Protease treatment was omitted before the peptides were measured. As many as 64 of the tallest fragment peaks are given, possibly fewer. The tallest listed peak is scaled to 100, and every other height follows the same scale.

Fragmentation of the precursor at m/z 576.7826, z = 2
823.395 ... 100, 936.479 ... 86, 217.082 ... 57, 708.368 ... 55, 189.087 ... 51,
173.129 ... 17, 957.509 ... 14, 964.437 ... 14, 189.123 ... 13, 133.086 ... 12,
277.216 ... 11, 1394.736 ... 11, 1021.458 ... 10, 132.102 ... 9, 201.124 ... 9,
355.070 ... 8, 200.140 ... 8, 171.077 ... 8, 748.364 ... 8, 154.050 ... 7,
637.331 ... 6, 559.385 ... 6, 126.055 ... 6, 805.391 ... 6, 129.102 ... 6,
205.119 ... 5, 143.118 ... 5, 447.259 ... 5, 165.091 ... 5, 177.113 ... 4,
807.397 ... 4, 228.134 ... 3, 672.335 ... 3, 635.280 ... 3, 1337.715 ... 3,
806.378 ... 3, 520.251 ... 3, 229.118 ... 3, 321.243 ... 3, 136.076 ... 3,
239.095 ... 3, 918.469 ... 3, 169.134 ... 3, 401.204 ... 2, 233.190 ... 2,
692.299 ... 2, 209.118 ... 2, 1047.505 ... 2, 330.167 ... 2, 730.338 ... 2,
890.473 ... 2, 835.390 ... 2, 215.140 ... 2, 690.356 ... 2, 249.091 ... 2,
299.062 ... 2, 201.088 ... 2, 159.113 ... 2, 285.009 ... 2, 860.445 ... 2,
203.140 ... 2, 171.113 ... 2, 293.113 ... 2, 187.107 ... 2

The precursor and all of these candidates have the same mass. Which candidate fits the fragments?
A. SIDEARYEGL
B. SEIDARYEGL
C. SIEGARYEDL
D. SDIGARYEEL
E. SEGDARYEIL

Answer: B
b and y ions matched to peaks: 9 for A, 12 for B, 5 for C, 2 for D and 4 for E.

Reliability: 0.99
Fragment ions: y1 (132.102); Imm-Y (136.076); y2-H2O (171.113); a2 (189.087); y2 (189.123); int. ID-CO (201.124); b2 (217.082); int. ID (229.118); int. YE (293.113); b3 (330.167); int. ARYE (520.251); y5 (637.331); b6 (672.335); y6-H2O (690.356); y6 (708.368); y7-H2O (805.391); a7 (807.397); y7 (823.395); b7 (835.390); y8-H2O (918.469); y8 (936.479); b8 (964.437); b9 (1021.458); y9-H2O (1047.505)